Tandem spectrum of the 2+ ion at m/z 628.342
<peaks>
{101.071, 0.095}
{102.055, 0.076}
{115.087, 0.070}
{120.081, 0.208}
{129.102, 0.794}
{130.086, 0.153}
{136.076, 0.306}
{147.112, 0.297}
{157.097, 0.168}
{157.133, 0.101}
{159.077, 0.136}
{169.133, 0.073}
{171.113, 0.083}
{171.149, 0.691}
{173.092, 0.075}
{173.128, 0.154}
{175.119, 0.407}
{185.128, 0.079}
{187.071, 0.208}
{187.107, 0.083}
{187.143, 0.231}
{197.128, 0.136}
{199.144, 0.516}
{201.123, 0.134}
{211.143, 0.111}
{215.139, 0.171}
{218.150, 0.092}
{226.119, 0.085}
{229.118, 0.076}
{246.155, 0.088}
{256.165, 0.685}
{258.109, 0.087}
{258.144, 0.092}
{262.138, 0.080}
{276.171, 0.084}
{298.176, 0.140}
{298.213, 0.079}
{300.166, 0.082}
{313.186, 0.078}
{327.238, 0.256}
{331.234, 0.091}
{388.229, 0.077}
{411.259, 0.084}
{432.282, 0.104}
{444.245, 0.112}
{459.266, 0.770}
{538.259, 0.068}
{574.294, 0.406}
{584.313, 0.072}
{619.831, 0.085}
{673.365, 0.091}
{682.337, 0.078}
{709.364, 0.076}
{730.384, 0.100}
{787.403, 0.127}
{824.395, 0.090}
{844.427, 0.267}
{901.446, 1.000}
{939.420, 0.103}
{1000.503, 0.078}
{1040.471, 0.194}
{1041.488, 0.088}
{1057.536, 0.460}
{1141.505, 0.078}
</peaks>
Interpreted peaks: y1+ at 175.119; y3+ at 388.229; y4+ at 459.266; y5+ at 574.294; y6+ at 673.365; y7+ at 730.384; y8+ at 787.403; y9+ at 844.427; y10+ at 901.446; y12+ at 1057.536; b2+ at 199.144; b3+ at 256.165; a2+ at 171.149; prec-NH3++ at 619.831; int. VG-CO at 129.102; int. VG at 157.097; int. N[Deamidated]A-CO at 159.077; int. AV at 171.113; int. N[Deamidated]A at 187.071; int. VGVG at 313.186
Proposed sequence: VVGVGGGGVN[Deamidated]AVNR (prob. 98%)
Formula: C52H90N18O18
Theoretical neutral mass: 1254.6680 Da
Explained intensity: 58%
Cleavages seen: 11 of 13
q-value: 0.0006
Neutral mass: 1254.669 Da

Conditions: For digestion, trypsin was used. MS2 spectra: HCD, acquired on Q Exactive Plus.